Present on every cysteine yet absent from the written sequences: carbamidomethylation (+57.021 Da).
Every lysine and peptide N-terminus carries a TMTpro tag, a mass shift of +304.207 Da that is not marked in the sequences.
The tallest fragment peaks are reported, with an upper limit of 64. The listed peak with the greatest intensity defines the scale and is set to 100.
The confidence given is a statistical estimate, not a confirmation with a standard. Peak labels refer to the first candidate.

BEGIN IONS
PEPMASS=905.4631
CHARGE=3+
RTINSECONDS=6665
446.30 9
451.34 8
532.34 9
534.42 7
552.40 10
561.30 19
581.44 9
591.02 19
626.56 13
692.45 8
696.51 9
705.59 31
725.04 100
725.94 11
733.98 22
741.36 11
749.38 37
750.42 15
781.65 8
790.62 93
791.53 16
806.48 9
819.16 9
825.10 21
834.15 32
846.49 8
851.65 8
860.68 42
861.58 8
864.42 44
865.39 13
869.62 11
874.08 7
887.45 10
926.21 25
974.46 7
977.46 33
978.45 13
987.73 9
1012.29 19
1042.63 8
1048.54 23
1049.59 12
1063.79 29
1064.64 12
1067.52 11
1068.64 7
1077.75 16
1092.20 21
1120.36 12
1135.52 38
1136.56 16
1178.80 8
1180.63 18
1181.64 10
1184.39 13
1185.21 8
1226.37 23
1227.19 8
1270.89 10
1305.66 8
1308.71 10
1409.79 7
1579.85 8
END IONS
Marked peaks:
  446.30 y4
  561.30 y5
  692.45 y6
  749.38 y7
  864.42 y8
  977.46 y9
  1048.54 y10
  1135.52 y11
  1305.66 y13
  581.44 b2
  534.42 b6^2
  1180.63 b7
  591.02 b7^2
  1308.71 b8
  1409.79 b9
  705.59 b9^2
  1579.85 b11
  790.62 b11^2
  834.15 b12^2
  869.62 b13^2
  926.21 b14^2
  1012.29 b16^2
  1077.75 b17^2
  1178.80 b19^2
  1270.89 b21^2
  781.65 b11-H2O^2
  860.68 b13-H2O^2
  974.46 b15-H2O^2
  1067.52 b6 or y20^2
  750.42 y7 iso1
  865.39 y8 iso1
  978.45 y9 iso1
  1049.59 y10 iso1
  1136.56 y11 iso1
  1181.64 b7 iso1
Proposed peptides: {"IYPEEMIQTGISAIDGMN(deam)SIAR": 0.98}
Calculated mass: 2713.3627 Da; Mass error: +1.7 ppm; Intensity explained: 61%; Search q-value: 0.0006; Source protein: V-type proton ATPase subunit B, brain isoform (ATP6V1B2, P21281); Position in protein: 164-185; Precursor neutral mass: 2713.367 Da; Order not shown by the fragments: I1-Y2, P3-M6, G10-I11, I20-A21

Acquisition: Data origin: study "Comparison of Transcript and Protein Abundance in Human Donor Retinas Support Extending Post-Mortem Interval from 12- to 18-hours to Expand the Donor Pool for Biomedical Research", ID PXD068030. Species sampled: Homo sapiens. Recorded for this sample: material: retina (macular punch inferior to fovea); mixed in multiplex: post-mortem interval 12 h and 18 h, 7 donors; fraction: high pH fraction 27% acetonitrile. The peptides come from proteins digested with trypsin. Mass spectrometer: Orbitrap Eclipse. Fragmentation method: CID. The fragment scans are low resolution (about ±0.5 m/z).